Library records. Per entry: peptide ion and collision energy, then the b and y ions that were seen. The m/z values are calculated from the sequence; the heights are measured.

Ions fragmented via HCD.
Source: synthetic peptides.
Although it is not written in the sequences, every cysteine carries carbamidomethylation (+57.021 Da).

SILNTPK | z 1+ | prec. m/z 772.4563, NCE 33
685.424	1% <y6>
626.351	6% <b6>
572.340	28% <y5>
529.298	33% <b5>
459.256	29% <y4>
428.250	20% <b4>
345.213	36% <y3>
314.207	25% <b3>
244.166	100% <y2>
201.123	38% <b2>
147.113	15% <y1>

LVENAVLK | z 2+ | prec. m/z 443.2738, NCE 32
772.456	39% <y7>
673.388	100% <y6>
626.351	2% <b6>
544.345	17% <y5>
527.282	7% <b5>
430.302	6% <y4>
386.732	2% <y7++>
359.265	10% <y3>
342.202	1% <b3>
260.197	27% <y2>
213.160	24% <b2>
147.113	11% <y1>

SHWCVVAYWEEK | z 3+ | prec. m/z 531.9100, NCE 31
1003.445	3% <b8>
924.446	20% <y7>
840.382	10% <b7>
825.378	100% <y6>
769.345	17% <b6>
754.341	43% <y5>
670.277	65% <b5>
592.276	6% <y9++>
591.277	43% <y4>
571.208	65% <b4>
411.178	17% <b3>
405.198	14% <y3>
385.176	2% <b6++>
377.674	6% <y5++>
335.642	8% <b5++>
286.108	5% <b4++>
276.155	13% <y2>
225.098	18% <b2>
147.113	8% <y1>

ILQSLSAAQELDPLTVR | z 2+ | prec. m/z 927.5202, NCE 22
1679.921	3% <b16>
1627.865	3% <y15>
1580.853	3% <b15>
1499.806	18% <y14>
1479.805	6% <b14>
1412.774	10% <y13>
1299.690	82% <y12>
1269.668	36% <b12>
1212.658	37% <y11>
1154.642	22% <b11>
1141.621	60% <y10>
1070.584	54% <y9>
1041.557	21% <b10>
942.525	39% <y8>
912.515	18% <b9>
870.978	5% <y16++>
814.436	34% <y15++>
813.483	30% <y7>
784.456	22% <b8>
750.407	2% <y14++>
713.419	14% <b7>
700.399	59% <y6>
642.382	13% <b6>
585.372	100% <y5>
555.350	25% <b5>
488.319	1% <y4>
442.266	14% <b4>
375.235	17% <y3>
355.234	18% <b3>
274.187	12% <y2>
227.175	6% <b2>
175.119	18% <y1>